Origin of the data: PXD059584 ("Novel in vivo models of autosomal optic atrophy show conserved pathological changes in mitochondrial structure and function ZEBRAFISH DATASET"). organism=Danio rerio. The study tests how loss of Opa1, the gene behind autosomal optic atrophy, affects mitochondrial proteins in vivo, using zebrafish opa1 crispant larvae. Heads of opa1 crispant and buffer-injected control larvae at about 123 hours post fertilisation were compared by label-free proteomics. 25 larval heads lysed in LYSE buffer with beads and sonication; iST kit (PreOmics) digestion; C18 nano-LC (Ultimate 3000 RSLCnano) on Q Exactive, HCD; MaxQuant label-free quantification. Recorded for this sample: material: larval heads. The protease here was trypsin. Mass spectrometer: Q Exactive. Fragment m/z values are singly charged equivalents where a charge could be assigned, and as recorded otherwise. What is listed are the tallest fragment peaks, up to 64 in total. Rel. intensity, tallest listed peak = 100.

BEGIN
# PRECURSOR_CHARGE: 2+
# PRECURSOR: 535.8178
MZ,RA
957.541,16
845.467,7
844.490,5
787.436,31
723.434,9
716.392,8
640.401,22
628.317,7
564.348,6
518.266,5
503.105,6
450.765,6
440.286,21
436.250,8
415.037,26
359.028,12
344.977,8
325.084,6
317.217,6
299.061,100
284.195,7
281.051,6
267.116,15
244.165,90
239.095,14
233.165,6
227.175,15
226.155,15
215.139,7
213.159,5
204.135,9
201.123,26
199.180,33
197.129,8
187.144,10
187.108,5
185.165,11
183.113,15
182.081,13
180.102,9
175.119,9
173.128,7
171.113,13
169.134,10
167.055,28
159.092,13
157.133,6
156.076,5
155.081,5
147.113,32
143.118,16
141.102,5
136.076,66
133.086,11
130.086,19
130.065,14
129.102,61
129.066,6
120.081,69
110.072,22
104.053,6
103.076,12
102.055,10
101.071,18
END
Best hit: LGLM[+15.9949]SLPVPK
Certainty: 99%
PTMs: oxidation on M4 | Elemental formula: C49H87N11O13S | Monoisotopic mass: 1069.6206 Da | Share of listed intensity explained: 33% | Cleavages seen: 8 of 9 | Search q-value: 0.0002 | Protein match: Cell division cycle 5-like protein isoform X1 (cdc5l, A0AC58HMF3) | Organism: Danio rerio | Precursor neutral mass: 1069.621 Da
Fragment ions: 147.11 is y1; 244.17 is y2; 440.29 is y4; 640.40 is y6; 787.44 is y7; 450.77 is y8 2+; 957.54 is y9; 171.11 is b2; 284.20 is b3; 518.27 is b5; 129.10 is y1-H2O; 130.09 is y1-NH3; 226.16 is y2-H2O; 723.43 is y7-CH4SO; 143.12 is a2; 104.05 is imm M